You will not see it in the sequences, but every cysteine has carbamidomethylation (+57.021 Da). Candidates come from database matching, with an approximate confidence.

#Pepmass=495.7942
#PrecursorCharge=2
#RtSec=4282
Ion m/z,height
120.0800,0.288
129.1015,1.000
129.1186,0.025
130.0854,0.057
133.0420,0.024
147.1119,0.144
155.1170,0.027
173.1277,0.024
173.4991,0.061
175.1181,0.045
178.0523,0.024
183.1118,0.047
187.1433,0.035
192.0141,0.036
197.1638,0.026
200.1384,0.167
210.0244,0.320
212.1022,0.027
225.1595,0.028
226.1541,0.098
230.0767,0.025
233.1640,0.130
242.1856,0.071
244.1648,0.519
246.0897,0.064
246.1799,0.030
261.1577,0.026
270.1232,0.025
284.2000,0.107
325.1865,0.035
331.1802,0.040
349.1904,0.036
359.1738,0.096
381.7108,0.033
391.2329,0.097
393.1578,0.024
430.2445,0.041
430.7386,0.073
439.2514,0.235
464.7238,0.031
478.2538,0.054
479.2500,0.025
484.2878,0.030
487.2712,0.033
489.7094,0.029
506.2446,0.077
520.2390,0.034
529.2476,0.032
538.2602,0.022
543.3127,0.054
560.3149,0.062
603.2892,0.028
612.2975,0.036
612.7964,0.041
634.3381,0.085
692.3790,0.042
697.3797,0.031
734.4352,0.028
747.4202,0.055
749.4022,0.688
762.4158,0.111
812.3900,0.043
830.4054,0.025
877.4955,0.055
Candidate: LKGGMLFPK (0.99)
Elemental formula: C47H79N11O10S
Calculated monoisotopic mass: 989.5732 Da
Intensity explained: 64%
Bond coverage: 7 of 8
From protein: Beta-glucuronidase (Gusb, P12265)
Location: 23-31
Organism: Mus musculus
Observed mass: 989.574 Da
Termini: one end was not made by the enzyme
Residues the ladder does not order: G4-M5
Peak labels:
- imm(F), 120.0800
- y1-H2O, 129.1015
- y1-NH3, 130.0854
- y1, 147.1119
- b2-NH3, 225.1595
- y2-H2O, 226.1541
- internal-LF-CO, 233.1640
- b2, 242.1856
- y2, 244.1648
- internal-GGM, 246.0897
- internal-LF, 261.1577
- internal-GGML, 359.1738
- y3, 391.2329
- y8-NH3(2+), 430.7386
- y8(2+), 439.2514
- b5, 487.2712
- y6, 692.3790
- b7, 747.4202
- y7, 749.4022
- y8, 877.4955

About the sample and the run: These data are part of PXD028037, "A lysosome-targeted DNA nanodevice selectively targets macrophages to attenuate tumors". The sample analysed here came from Mus musculus. Digested with trypsin. Run on Orbitrap Fusion Lumos, fragmented with HCD.